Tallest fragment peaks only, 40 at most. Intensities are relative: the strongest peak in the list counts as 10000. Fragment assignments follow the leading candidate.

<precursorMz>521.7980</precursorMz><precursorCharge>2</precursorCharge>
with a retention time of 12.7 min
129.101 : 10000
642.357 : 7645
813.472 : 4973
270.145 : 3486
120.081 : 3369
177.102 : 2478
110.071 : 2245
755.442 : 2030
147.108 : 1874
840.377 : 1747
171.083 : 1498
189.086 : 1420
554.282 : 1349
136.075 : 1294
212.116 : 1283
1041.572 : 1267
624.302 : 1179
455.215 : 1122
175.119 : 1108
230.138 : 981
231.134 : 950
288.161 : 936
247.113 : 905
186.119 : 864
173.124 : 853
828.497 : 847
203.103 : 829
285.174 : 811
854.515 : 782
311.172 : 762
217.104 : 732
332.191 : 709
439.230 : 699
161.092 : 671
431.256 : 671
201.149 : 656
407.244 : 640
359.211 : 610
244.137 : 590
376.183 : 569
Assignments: {"332.191": "y3 +QGK", "431.256": "y4 +V", "642.357": "y6 +PN", "755.442": "y7 +L", "854.515": "y8 +V", "189.086": "b2 +ST", "129.101": "y1-H2O", "270.145": "b3-H2O", "161.092": "a2", "311.172": "internal PNV", "439.230": "internal PNVQ"}
Sequence: STVLPNVQGK, 99%
PTMs: none
Chemical formula: C45H79N13O15
Theoretical neutral mass: 1041.5819 Da
Measured neutral mass: 1041.581 Da
Residues the ladder does not order: S1-T2, P5-N6, Q8-K10

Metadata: Digestion enzyme: trypsin.